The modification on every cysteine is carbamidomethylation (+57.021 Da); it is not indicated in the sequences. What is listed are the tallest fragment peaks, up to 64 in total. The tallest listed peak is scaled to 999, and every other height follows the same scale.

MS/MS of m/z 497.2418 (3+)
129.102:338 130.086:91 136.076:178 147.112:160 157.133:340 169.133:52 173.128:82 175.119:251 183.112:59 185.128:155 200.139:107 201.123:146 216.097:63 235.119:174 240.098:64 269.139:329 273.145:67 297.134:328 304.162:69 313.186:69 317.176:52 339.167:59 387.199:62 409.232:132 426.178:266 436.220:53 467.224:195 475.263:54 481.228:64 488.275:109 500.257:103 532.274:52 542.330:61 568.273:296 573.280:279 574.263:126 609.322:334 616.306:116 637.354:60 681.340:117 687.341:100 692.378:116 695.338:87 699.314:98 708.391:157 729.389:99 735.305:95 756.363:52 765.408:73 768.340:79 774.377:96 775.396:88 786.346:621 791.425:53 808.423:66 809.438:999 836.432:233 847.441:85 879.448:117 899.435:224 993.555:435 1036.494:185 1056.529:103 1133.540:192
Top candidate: QDLPHISMTYER (99%)
Molecular formula: C64H100N18O21S
Calculated monoisotopic mass: 1488.7031 Da
Error: +0.3 ppm
Cleavages seen: 10 of 11
Labelled peaks: imm. Y 136.08 | y1+ 175.12 | a2+ 216.10 | y2+ 304.16 | b3-H2O+ 339.17 | b7-H2O++ 387.20 | b4-H2O+ 436.22 | y3+ 467.22 | y4+ 568.27 | b5-H2O+ 573.28 | b5-NH3+ 574.26 | y11++ 681.34 | b6-NH3+ 687.34 | y5+ 699.31 | y6-H2O+ 768.34 | b7-NH3+ 774.38 | y6+ 786.35 | y7+ 899.44 | y8+ 1036.49 | y9+ 1133.54

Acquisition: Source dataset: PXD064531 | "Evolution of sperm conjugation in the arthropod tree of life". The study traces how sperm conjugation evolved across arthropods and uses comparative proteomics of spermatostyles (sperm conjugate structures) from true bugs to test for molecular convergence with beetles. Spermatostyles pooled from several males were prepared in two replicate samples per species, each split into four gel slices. Conditions of this sample: organism: Cuerna striata; material: spermatostyles (pooled from several males); extract: SDS-PAGE gel slice, in-gel tryptic digest; fraction: gel slice 2. The proteins were cleaved with trypsin. Instrument: Orbitrap Fusion Lumos.